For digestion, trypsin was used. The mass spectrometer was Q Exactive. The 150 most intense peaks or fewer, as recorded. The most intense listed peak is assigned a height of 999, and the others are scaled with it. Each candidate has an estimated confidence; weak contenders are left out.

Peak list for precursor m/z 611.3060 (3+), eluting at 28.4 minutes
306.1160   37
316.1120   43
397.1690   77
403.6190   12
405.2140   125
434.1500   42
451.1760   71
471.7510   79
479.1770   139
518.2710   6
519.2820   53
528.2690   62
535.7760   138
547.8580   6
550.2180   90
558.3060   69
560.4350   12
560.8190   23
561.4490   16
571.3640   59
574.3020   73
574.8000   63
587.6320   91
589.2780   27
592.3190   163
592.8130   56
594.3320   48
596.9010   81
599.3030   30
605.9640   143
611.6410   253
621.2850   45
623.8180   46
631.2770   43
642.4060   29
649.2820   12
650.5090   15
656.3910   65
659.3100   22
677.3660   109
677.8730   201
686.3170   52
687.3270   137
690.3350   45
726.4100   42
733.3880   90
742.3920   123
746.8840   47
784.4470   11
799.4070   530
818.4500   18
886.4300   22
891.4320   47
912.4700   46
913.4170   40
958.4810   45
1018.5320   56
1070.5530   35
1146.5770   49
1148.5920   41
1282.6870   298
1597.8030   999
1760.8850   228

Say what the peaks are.
y9(2+) 471.7510; b4 479.1770; y11(2+) 535.7760; b5 550.2180; y17(3+) 587.6320; y6 589.2780; y12(2+) 592.3190; b6-H2O 631.2770; b6 649.2820; y14(2+) 677.3660; y7 686.3170; b13-NH3(2+) 687.3270; y15-NH3(2+) 733.3880; y16(2+) 799.4070; b10 1018.5320; y11 1070.5530; b11 1146.5770; y13 1282.6870; y16 1597.8030; y17 1760.8850

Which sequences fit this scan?
AYDEAVLAGKQPFTAGGH
Conf.: 99%